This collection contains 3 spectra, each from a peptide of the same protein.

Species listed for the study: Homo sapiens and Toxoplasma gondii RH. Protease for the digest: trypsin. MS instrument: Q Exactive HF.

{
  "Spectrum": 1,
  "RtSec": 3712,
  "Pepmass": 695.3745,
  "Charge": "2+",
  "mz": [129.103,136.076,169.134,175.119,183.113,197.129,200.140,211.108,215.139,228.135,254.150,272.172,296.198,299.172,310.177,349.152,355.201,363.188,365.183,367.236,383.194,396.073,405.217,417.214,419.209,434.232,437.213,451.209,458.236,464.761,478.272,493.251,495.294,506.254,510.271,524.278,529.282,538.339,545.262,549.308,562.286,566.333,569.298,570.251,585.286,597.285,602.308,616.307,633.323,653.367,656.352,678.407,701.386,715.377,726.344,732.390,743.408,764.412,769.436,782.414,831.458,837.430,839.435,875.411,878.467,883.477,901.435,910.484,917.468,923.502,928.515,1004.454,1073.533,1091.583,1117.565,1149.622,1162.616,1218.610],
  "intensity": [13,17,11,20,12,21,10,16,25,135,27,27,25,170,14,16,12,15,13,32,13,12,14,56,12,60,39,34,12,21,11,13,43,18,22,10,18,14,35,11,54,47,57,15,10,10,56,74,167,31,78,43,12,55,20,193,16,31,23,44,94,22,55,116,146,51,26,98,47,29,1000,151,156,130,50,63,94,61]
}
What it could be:
#1 LNAYPVVAQASEK (99%)
Peaks accounted for:
- 363.188: y(3)
- 562.286: y(5)
- 633.323: y(6)
- 732.390: y(7)
- 831.458: y(8)
- 928.515: y(9)
- 464.761: y(9)(2+)
- 1091.583: y(10)
- 1162.616: y(11)
- 228.135: b(2)
- 299.172: b(3)
- 129.103: y(1)-H2O
- 545.262: y(5)-NH3
- 211.108: b(2)-NH3
- 200.140: a(2)
- 169.134: internal PV-CO
- 197.129: internal PV
- 296.198: internal PVV
- 349.152: internal NAY
- 367.236: internal PVVA
- 495.294: internal PVVAQ
- 566.333: internal PVVAQA
- 136.076: Imm-Y
Further peaks fit a co-eluting peptide: RHEM(ox)PPHIYAITDTAYR [z=3] - y(1) 175.119, y(4) 510.271, b(4) 570.251, y(6) 726.344, y(7) 839.435, y(9) 1073.533

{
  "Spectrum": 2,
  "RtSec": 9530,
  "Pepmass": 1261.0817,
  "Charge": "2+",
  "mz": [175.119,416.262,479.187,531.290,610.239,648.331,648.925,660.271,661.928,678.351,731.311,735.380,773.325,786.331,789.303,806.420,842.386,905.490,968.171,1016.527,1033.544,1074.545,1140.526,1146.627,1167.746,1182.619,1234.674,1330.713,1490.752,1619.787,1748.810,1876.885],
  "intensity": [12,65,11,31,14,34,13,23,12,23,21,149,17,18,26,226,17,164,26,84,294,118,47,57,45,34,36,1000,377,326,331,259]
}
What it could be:
#1 GNAPSSMGAEEC(cam)PSIQVAGFDLQR (99%)
Peaks accounted for:
- 175.119: y(1)
- 416.262: y(3)
- 531.290: y(4)
- 678.351: y(5)
- 735.380: y(6)
- 806.420: y(7)
- 905.490: y(8)
- 1033.544: y(9)
- 1146.627: y(10)
- 1330.713: y(12)
- 1490.752: y(13)
- 1619.787: y(14)
- 1876.885: y(17)
- 773.325: b(9)
- 1016.527: y(9)-NH3

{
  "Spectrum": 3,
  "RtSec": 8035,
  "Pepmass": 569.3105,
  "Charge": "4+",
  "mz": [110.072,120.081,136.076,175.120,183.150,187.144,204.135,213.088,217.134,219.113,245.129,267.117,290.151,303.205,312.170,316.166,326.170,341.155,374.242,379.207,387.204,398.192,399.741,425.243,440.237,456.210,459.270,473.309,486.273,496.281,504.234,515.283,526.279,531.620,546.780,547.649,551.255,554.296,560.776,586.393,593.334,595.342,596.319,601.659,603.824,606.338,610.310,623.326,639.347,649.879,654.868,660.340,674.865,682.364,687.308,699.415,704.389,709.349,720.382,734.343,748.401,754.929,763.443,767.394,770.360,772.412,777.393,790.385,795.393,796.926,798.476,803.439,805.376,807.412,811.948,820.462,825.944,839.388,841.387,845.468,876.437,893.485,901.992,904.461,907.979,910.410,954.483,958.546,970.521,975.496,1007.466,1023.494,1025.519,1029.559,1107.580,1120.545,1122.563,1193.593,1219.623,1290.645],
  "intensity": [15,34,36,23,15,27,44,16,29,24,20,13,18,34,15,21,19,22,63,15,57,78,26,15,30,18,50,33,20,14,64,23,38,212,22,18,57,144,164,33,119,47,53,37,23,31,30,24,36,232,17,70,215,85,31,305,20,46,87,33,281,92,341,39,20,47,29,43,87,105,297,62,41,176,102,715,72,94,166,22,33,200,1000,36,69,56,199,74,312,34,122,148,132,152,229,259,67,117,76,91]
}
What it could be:
#1 GAETIYNQVIRPHLLEHQR (99%)
Peaks accounted for:
- 175.120: y(1)
- 440.237: y(3)
- 682.364: y(5)
- 1029.559: y(8)
- 515.283: y(8)(2+)
- 593.334: y(9)(2+)
- 649.879: y(10)(2+)
- 699.415: y(11)(2+)
- 763.443: y(12)(2+)
- 820.462: y(13)(2+)
- 901.992: y(14)(2+)
- 601.659: y(14)(3+)
- 958.546: y(15)(2+)
- 639.347: y(15)(3+)
- 623.326: b(11)(2+)
- 796.926: b(14)(2+)
- 531.620: b(14)(3+)
- 754.929: y(12)-NH3(2+)
- 811.948: y(13)-NH3(2+)
- 893.485: y(14)-NH3(2+)
- 110.072: Imm-H
- 136.076: Imm-Y
Further peaks fit a co-eluting peptide: LPFAAVHGDPDLVAVGK [z=3] - y(2) 204.135, y(3) 303.205, y(4) 374.242, y(5) 473.309, y(6) 586.393, y(8) 798.476, y(10) 970.521, y(11) 1107.580, b(11) 1120.545

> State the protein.
TB2/DP1, HVA22 family protein (BN1205_077410, B9PLF1, Toxoplasma gondii).

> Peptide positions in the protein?
GNAPSSMGAEECPSIQVAGFDLQR (6-29), LNAYPVVAQASEK (38-50), GAETIYNQVIRPHLLEHQR (152-170).

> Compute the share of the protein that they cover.
26% of the sequence (56 out of 217 residues).